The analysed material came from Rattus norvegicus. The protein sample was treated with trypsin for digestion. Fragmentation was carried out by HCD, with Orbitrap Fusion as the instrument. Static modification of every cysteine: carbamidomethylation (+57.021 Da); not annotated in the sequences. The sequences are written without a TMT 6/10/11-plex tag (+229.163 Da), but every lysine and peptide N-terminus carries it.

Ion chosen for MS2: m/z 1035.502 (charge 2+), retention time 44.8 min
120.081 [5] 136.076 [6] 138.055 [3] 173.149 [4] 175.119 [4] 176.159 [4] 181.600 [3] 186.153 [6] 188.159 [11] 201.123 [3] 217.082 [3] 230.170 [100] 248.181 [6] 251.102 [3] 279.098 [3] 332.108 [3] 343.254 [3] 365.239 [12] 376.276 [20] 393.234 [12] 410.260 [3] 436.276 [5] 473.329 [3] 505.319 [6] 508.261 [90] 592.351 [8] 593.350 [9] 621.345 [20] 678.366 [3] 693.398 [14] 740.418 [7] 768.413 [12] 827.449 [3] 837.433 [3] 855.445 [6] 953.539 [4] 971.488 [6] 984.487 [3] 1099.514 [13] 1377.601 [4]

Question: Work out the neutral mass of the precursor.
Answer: 2068.989 Da, where the mass equals 2 times (m/z − 1.00728).

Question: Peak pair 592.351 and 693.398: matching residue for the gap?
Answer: It works out to 101.047, which fits threonine (T) (residue mass 101.048).

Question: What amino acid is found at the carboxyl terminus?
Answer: Lysine, K.

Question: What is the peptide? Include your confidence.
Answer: YDLFSEDYDTSEK (99%)

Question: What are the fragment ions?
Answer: 120.08: F immonium; 136.08: Y immonium; 217.08: internal SE; 230.17: whole tag; 251.10: internal DY-CO; 279.10: internal DY; 332.11: internal SED; 365.24: a1; 376.28: y1; 393.23: b1; 505.32: y2; 508.26: b2; 592.35: y3; 593.35: a3; 621.35: b3; 693.40: y4; 740.42: a4; 768.41: b4; 827.45: a5; 837.43: b5-H2O; 855.45: b5; 971.49: y6; 984.49: b6; 1099.51: b7; 1377.60: b9